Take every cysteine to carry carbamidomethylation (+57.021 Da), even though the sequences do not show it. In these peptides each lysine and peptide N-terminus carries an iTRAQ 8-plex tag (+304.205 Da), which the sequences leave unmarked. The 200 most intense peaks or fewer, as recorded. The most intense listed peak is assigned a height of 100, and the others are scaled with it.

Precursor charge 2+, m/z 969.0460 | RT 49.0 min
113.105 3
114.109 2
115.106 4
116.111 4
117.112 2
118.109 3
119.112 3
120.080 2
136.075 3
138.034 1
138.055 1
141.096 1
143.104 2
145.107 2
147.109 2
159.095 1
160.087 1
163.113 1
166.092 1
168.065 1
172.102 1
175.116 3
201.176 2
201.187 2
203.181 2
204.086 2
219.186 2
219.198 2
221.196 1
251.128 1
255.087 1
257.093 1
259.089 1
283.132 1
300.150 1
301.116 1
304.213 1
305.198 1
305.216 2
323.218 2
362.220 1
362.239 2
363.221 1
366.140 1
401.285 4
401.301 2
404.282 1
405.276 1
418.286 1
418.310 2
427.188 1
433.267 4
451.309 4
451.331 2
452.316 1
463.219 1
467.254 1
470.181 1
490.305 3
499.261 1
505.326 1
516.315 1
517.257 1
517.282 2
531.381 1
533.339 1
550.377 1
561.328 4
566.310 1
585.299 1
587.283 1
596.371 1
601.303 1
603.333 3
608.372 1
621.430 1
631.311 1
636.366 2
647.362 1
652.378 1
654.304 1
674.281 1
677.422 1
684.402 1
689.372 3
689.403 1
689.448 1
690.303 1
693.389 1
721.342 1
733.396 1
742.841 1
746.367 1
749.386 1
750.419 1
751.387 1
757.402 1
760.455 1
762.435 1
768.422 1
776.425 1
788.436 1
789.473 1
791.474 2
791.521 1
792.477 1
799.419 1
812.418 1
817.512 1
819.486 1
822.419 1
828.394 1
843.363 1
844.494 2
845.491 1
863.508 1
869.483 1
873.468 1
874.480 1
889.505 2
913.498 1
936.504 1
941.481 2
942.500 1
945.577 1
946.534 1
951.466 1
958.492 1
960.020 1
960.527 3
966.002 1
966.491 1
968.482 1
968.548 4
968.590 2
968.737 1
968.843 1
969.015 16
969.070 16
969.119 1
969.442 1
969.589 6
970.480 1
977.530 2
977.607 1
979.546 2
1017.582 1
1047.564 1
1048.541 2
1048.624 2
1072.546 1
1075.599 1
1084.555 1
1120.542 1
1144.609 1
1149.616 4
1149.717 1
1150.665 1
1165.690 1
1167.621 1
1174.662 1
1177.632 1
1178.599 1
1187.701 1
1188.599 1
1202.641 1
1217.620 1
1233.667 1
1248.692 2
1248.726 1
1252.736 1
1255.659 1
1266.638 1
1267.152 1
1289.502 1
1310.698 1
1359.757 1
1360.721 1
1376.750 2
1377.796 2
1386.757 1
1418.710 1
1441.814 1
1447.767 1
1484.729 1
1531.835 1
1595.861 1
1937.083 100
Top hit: GAGAQVTAGGIFSDILR
Conf.: 0.99
Could also be: none close
Modified residues: only the fixed ones
Calculated mass: 1936.0685 Da
Bond coverage: 14 of 16
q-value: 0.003
Precursor neutral mass: 1936.077 Da
Cleavage: one end was not made by the enzyme
Order not fixed by the main ion series: none
Peak identities:
m/z 113.11: tag reporter
m/z 114.11: tag reporter
m/z 115.11: tag reporter
m/z 116.11: tag reporter
m/z 117.11: tag reporter
m/z 118.11: tag reporter
m/z 119.11: tag reporter
m/z 175.12: y1
m/z 362.24: b1
m/z 401.29: y3
m/z 405.28: a2
m/z 433.27: b2
m/z 516.32: y4
m/z 561.33: b4
m/z 566.31: y11-H2O++
m/z 603.33: y5
m/z 689.37: b5
m/z 733.40: y6-NH3
m/z 750.42: y6
m/z 788.44: y16++
m/z 863.51: y7
m/z 889.51: b7
m/z 960.02: prec-H2O++
m/z 960.53: b8
m/z 977.53: y9
m/z 1149.62: y11
m/z 1248.69: y12
m/z 1376.75: y13
m/z 1447.77: y14

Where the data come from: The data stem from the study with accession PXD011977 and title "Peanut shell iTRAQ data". Sample species: Arachis hypogaea. Proteins were digested with trypsin. For these measurements the instrument was TripleTOF 5600.